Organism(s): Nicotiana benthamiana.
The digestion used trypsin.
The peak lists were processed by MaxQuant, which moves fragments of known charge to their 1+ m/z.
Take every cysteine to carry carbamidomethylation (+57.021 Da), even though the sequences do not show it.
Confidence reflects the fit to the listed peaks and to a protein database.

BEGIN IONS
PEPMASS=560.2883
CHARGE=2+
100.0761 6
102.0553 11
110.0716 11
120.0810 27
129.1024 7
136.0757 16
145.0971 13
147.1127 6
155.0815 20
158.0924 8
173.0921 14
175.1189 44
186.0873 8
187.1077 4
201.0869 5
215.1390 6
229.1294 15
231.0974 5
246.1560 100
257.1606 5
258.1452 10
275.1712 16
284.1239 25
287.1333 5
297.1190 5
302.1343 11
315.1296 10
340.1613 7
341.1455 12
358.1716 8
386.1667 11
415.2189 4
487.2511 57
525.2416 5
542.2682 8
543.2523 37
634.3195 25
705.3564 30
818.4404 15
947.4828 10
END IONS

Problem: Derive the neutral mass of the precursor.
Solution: That works out to 1118.562 Da: (m/z − 1.00728) × 2.

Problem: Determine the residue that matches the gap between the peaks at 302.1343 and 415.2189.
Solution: The gap amounts to 113.0846; the matching residue is leucine or isoleucine (L/I) at residue mass 113.0841.

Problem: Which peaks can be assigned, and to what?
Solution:
- 102.0553: imm. E
- 120.0810: imm. F
- 129.1024: y1-H2O
- 145.0971: a2
- 147.1127: y1
- 155.0815: b2-H2O
- 173.0921: b2
- 231.0974: int TE
- 257.1606: y2-H2O
- 258.1452: y2-NH3
- 275.1712: y2
- 284.1239: b3-H2O
- 302.1343: b3
- 341.1455: int PDQ
- 415.2189: b4
- 487.2511: y4
- 634.3195: y5
- 705.3564: y6
- 818.4404: y7
- 947.4828: y8

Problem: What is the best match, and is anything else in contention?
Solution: ATELAFPDQK [0.99]

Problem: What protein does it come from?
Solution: Acetyl-CoA carboxylase 1-like isoform X1 (LOC104245666, A0A1U7Y923, Nicotiana sylvestris), residues 1605 to 1614; the same sequence is also encoded elsewhere (other genes: 2).

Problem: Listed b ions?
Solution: b2, b3 and b4.

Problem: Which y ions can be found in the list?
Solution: y1, y2, y4, y5, y6, y7 and y8.